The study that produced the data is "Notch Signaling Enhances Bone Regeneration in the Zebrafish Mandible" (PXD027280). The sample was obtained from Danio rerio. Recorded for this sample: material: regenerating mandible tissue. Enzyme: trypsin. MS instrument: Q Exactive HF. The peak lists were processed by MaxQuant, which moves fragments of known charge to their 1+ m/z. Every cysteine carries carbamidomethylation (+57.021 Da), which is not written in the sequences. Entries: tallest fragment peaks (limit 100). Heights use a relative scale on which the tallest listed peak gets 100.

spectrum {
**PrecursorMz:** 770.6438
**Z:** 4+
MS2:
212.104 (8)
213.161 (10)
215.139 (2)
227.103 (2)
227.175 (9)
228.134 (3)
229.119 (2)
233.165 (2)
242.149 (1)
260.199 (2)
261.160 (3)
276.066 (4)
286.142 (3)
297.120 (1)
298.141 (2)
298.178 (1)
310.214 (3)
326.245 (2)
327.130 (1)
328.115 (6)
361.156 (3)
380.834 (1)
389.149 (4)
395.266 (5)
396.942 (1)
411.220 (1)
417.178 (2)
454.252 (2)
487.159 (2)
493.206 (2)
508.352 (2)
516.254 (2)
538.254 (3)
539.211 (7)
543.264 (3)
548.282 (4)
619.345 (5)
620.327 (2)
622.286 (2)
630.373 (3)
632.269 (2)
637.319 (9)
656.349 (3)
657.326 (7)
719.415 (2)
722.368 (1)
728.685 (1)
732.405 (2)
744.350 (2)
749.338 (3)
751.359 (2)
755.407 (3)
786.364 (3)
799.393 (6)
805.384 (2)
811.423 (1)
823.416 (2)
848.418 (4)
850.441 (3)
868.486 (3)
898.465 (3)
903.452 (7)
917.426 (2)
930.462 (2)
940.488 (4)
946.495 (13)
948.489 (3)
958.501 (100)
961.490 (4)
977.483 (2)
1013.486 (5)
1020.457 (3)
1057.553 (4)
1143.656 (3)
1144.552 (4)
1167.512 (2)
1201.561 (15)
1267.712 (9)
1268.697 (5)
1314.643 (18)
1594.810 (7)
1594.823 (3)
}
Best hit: VLLSICSLLCDPNPDDPLVPEIAHTYK - fairly high
Modifications: only the fixed ones
Molecular formula: C137H219N33O43S2
Calculated mass: 3078.5406 Da
Backbone bonds with an ion: 10 of 26
Precursor neutral mass: 3078.546 Da
Fragment ions: 212.104 [int. PN] | 213.161 [b2] | 227.103 [int. PE] | 227.175 [int. LL] | 276.066 [int. CD] | 310.214 [int. PLV] | 326.245 [b3] | 327.130 [int. DPN] | 328.115 [int. PDD] | 361.156 [int. SIC] | 389.149 [int. LCD] | 395.266 [b4-H2O] | 411.220 [y3] | 487.159 [int. CDPN] | 508.352 [b5-H2O] | 538.254 [int. PDDPL] | 539.211 [int. PNPDD] | 548.282 [y4] | 637.319 [int. PDDPLV] | 732.405 [y6] | 755.407 [b7-H2O] | 868.486 [b8-H2O] | 903.452 [y16++] | 940.488 [y8-H2O] | 958.501 [y8] | 1057.553 [y9] | 1267.712 [y11] | 1594.810 [y14]